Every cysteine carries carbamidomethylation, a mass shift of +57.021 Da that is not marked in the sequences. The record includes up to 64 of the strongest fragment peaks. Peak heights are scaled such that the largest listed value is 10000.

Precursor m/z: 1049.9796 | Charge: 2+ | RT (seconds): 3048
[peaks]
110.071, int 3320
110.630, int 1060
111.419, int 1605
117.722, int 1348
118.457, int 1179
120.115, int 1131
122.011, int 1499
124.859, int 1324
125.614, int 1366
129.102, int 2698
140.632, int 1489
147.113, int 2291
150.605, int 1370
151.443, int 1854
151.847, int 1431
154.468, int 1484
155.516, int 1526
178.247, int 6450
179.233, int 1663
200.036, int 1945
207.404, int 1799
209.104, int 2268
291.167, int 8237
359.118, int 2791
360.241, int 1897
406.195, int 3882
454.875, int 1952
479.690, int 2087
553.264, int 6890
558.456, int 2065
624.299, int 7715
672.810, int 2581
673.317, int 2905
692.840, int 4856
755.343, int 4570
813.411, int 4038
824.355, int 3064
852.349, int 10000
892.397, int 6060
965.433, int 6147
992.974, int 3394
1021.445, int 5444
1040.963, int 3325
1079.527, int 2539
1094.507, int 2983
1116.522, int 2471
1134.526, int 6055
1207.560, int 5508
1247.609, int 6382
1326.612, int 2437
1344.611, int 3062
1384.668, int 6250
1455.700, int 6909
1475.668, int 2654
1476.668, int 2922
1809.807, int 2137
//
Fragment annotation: 147.113 y1+; 291.167 y3+; 406.195 y4+; 553.264 y5+; 624.299 y6+; 755.343 y7+; 892.397 y8+; 1021.445 y9+; 1134.526 y10+; 1247.609 y11+; 1384.668 y12+; 692.840 y12++; 1455.700 y13+; 813.411 y15++; 359.118 b3+; 852.349 b8+; 965.433 b9+; 1207.560 b11+; 1344.611 b12+; 672.810 b12++; 1475.668 b13+; 129.102 y1-H2O+; 1116.522 y10-H2O+; 1326.612 b12-H2O+; 824.355 a8+; 1040.963 p-H2O++; 209.104 int AH; 110.071 imm H; 673.317 b12++ iso1; 1476.668 b13+ iso1
Assignment: DDQDGLAHLLEHMAFN[Deamidated]GSK
How sure: very high, 99%
Next best: none in contention
Monoisotopic mass: 2097.9426 Da
Error: +1.0 ppm
Share of listed intensity explained: 73%
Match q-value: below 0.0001

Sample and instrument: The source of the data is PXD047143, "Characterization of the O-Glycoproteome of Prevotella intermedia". Species sampled: Prevotella intermedia ATCC 25611 = DSM 20706. The sample: strain: ATCC 25611. The peptides come from proteins digested with trypsin. Instrument for these spectra: Orbitrap Fusion Lumos.